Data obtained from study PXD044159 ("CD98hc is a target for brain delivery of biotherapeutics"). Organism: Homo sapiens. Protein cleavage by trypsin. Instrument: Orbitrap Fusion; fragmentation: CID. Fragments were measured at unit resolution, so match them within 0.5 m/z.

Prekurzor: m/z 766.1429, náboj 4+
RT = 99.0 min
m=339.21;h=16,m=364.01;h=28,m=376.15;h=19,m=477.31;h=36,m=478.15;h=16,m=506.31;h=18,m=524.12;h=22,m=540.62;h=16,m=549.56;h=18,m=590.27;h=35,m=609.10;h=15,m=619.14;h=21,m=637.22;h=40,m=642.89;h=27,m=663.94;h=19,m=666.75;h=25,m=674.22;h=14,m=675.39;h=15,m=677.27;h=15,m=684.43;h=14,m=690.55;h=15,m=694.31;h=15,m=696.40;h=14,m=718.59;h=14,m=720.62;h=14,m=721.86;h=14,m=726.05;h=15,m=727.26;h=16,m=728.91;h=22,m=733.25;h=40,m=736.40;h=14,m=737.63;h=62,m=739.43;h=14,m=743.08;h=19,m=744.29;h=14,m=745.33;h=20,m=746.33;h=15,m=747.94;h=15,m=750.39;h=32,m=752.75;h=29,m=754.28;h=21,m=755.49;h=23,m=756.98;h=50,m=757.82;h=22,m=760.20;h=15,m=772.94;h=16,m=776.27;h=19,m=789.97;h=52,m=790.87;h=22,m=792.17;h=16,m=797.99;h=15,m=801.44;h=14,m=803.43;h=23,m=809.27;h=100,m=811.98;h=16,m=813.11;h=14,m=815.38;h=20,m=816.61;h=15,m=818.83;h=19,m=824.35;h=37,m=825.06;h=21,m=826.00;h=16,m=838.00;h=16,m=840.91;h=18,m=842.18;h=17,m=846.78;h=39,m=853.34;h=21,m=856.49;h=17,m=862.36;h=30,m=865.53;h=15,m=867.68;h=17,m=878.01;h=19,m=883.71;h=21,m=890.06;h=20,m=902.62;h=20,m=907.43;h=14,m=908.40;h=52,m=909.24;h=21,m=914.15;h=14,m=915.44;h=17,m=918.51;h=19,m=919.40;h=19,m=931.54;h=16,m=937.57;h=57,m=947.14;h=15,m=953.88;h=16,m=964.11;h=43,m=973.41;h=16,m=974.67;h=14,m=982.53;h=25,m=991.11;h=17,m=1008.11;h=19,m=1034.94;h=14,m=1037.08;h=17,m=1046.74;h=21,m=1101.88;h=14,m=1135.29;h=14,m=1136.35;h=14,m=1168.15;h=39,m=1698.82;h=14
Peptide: GGHSGQLGPSSVAPSFRPEDELEHLTK[+229.1629] (0.99)
Modifications: a TMT 6/10/11-plex tag on K27; Chemical formula: C130[13C]4H210N37[15N]O44; Monoisotopic mass: 3060.5468 Da; Intensity explained: 34%; From protein: Lipoma-preferred partner (LPP, Q93052); Protein positions: 372-398; Organism: Homo sapiens; Order taken from the database: G1-H3, G5-Q6, P9-S10, S11-A13, S15-R17, P18-D20, E21-L22
Fragment annotation:
m/z 339.21: b4
m/z 376.15: y1
m/z 477.31: y2
m/z 524.12: b6
m/z 590.27: y3
m/z 619.14: b7-H2O
m/z 637.22: b7
m/z 677.27: b8-NH3
m/z 694.31: b8
m/z 727.26: y4
m/z 728.91: y17+++
m/z 789.97: y19+++
m/z 809.27: y20+++
m/z 811.98: b17++
m/z 846.78: y21+++
m/z 856.49: y5
m/z 862.36: b25+++
m/z 908.40: y23+++
m/z 915.44: y13++
m/z 937.57: y24+++
m/z 964.11: y14++
m/z 982.53: b20++
m/z 1168.15: b23++